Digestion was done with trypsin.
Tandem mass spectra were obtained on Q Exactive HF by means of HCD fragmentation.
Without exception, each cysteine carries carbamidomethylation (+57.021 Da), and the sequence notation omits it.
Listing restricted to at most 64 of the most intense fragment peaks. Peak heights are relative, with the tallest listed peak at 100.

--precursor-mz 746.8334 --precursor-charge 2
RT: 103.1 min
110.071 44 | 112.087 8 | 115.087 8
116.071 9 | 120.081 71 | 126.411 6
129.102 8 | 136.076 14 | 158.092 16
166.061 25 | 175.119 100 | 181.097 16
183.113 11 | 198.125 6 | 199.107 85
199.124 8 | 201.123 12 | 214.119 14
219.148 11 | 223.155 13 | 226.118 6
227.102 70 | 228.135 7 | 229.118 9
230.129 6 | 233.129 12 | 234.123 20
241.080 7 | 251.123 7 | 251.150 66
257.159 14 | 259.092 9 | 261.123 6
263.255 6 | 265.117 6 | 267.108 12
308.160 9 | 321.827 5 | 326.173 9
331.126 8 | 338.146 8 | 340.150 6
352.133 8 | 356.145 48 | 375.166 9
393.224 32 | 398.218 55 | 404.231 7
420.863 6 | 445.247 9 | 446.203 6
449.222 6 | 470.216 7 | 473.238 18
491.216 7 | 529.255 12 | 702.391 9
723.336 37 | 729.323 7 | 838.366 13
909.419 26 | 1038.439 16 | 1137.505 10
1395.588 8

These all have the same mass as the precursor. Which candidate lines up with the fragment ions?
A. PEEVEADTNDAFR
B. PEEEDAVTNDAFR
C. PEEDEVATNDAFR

Option A. The counts of b and y ions that match are 10 for A, 7 for B and 7 for C.

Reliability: 99%
Annotation: 112.087 (immonium R-NH3); 120.081 (immonium F); 158.092 (y1-NH3); 175.119 (y1); 199.107 (a2); 201.123 (int. EV-CO); 227.102 (b2); 229.118 (int. EV); 241.080 (int. EE-H2O); 259.092 (int. EE); 331.126 (int. DTN); 356.145 (b3); 393.224 (y3); 446.203 (y8-H2O 2+); 491.216 (y4-NH3); 723.336 (y6); 838.366 (y7); 909.419 (y8); 1038.439 (y9); 1137.505 (y10); 1395.588 (y12)